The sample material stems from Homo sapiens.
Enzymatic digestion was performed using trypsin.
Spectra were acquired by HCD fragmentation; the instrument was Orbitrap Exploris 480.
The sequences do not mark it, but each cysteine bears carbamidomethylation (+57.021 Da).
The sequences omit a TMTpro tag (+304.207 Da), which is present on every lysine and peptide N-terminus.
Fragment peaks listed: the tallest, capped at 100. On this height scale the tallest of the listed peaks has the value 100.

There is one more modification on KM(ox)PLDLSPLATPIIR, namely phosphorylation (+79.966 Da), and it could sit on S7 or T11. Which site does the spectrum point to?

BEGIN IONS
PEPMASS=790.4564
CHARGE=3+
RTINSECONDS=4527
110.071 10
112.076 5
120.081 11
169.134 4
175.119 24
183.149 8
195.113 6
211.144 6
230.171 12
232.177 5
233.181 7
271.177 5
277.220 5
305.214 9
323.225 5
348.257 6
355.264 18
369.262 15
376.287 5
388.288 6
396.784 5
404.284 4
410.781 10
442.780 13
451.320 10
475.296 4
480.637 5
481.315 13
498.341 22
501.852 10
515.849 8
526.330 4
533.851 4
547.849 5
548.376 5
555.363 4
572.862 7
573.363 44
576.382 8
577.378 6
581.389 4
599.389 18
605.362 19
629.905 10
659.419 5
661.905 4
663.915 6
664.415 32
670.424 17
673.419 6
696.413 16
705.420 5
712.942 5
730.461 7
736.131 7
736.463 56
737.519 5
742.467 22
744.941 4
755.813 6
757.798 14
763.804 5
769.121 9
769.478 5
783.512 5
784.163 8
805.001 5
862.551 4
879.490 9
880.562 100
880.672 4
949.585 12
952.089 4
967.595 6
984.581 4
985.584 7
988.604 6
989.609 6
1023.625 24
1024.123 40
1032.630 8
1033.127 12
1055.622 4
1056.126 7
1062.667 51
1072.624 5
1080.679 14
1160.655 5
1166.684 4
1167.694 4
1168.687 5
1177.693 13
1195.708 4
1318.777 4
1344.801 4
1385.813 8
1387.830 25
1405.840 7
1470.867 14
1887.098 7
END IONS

S7 is the modified position, so the peptide reads KM(ox)PLDLS(ph)PLATPIIR. Fits S7, not T11: y5 at 599.389, y6 at 670.424 and y8 at 880.562.

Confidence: confident, 99%
Ion assignments: y1 (175.119); y4 (498.341); y5 (599.389); y6 (670.424); y7 (783.512); y8 (880.562); y10 (1160.655); b1 (737.519); b1++ (369.262); b2++ (442.780); b4++ (547.849); b5++ (605.362); b6++ (661.905); y2-NH3 (271.177); y4-NH3 (481.315); y8-H2O (862.551); y9-H3PO4 (949.585); y9-H3PO4++ (475.296); y10-H3PO4 (1062.667); y11-H3PO4 (1177.693); y13-H3PO4 (1387.830); b7-H3PO4++ (696.413); b8-H3PO4++ (744.941); p-H3PO4+++ (757.798); p-CH4SO+++ (769.121); intact tag (305.214)